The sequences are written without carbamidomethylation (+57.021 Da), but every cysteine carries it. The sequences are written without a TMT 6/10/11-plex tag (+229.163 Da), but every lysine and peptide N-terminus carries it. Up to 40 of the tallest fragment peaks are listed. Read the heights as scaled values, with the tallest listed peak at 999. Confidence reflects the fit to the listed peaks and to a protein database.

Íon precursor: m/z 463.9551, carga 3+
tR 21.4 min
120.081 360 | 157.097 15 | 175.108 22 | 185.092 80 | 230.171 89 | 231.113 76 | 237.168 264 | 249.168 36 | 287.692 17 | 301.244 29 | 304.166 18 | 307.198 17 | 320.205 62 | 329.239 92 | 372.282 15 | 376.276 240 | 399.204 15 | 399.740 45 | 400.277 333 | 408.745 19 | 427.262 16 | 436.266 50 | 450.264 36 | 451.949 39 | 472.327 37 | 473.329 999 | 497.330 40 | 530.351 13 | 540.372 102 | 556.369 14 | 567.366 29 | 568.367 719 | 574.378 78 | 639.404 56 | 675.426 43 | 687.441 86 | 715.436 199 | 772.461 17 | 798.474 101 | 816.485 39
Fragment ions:
m/z 376.276: y1 +K
m/z 473.329: y2 +P
m/z 237.168: y2²⁺
m/z 574.378: y3 +T
m/z 287.692: y3²⁺
m/z 675.426: y4 +T
m/z 329.239: b1 +V
m/z 400.277: b2 +A
m/z 497.330: b3 +P
m/z 568.367: b4 +A
m/z 715.436: b5 +F
m/z 816.485: b6 +T
m/z 556.369: y3-H2O
m/z 798.474: b6-H2O
m/z 301.244: a1
m/z 372.282: a2
m/z 540.372: a4
m/z 687.441: a5
m/z 120.081: immonium F
m/z 230.171: intact tag
Proposed sequence: VAPAFTTPK (99%)
Elemental formula: C60[13C]8H110N12[15N]2O16
Matched intensity: 85%
Bond coverage: 8 of 8
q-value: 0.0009
Source protein: Pherophorin domain-containing protein (CHLRE_17g717850v5, A0A2K3CQ34)
Residues: 110-118
Observed mass: 1388.843 Da

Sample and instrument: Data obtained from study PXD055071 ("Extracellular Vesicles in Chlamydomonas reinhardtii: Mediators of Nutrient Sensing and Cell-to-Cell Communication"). In terms of species, the sample is from Chlamydomonas reinhardtii. Recorded for this sample: material: extracellular vesicles from culture medium. Proteolysis: trypsin. The instrument in this experiment was Orbitrap Fusion; ions were fragmented by HCD.